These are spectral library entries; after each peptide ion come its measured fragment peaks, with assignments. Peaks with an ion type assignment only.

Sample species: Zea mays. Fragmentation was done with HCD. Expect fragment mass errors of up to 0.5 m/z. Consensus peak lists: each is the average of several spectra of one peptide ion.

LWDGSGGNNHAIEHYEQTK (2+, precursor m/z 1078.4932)
272.18[21] a2
300.15[20] b2
359.26[18] y3-NH3
376.21[24] y3
487.37[18] y4-H2O
505.34[21] y4
668.34[27] y5
805.44[59] y6
826.45[15] b15++
871.56[100] y16++
929.05[48] y17++
934.55[36] y7
954.99[17] b17++
1022.19[23] y18++
1047.61[32] y8
1069.75[64] precursor-H2O++
1118.66[27] y9
1222.56[19] b12
1255.71[17] y10
1488.70[18] b14
How sure: 0.99

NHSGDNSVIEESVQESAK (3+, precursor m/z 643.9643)
147.22[21] y1
252.14[38] b2
305.24[31] y3
339.26[19] b3
416.28[20] y4-H2O
434.32[31] y4
511.26[16] b5
544.45[17] y5-H2O
545.36[27] y5-NH3
562.37[45] y5
625.36[32] b6
661.46[36] y6
694.34[99] b7-H2O
695.35[35] b7-H2O M+1
712.35[100] b7
713.37[28] b7 M+1
748.47[74] y7
749.46[22] y7 M+1
783.50[15] a8
793.42[74] b8-H2O
794.45[35] b8-H2O M+1
811.43[76] b8
812.43[22] b8 M+1
859.48[17] y8-H2O
877.56[81] y8
878.49[22] y8 M+1
924.49[28] b9
988.52[23] y9-H2O
1006.57[95] y9
1007.54[30] y9 M+1
1053.52[14] b10
1119.64[79] y10
1120.66[26] y10 M+1
How sure: 0.99

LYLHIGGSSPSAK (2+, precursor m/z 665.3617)
136.09[17] imm Y
147.16[19] y1
218.21[8] y2
249.19[26] a2
277.17[26] b2
402.27[20] y4 or y9++
470.76[33] y10++
527.40[54] b4
528.27[11] b4 M+1
612.49[9] a5
633.51[13] y7
640.51[21] b5
641.51[8] b5 M+1
690.47[100] y8
691.42[25] y8 M+1
754.46[16] b7
755.52[7] b7 M+1
803.51[67] y9
804.54[19] y9 M+1
940.60[19] y10
1053.74[8] y11
How sure: 0.99

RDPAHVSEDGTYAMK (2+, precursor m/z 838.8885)
136.08[26] imm Y
147.17[27] y1
272.21[72] b2
278.21[27] y2
349.24[21] y3
504.42[19] b9++
574.43[100] b11-H2O++
577.34[17] b5
583.47[33] b11++
665.04[46] b12++
670.42[27] y6
676.44[35] b6
700.55[62] b13++
830.22[35] precursor-H2O++
1001.57[22] y9
1007.56[38] b9
1008.55[17] b9 M+1
1147.56[12] b11-H2O
1165.67[16] b11
1405.67[23] y13
How sure: 0.99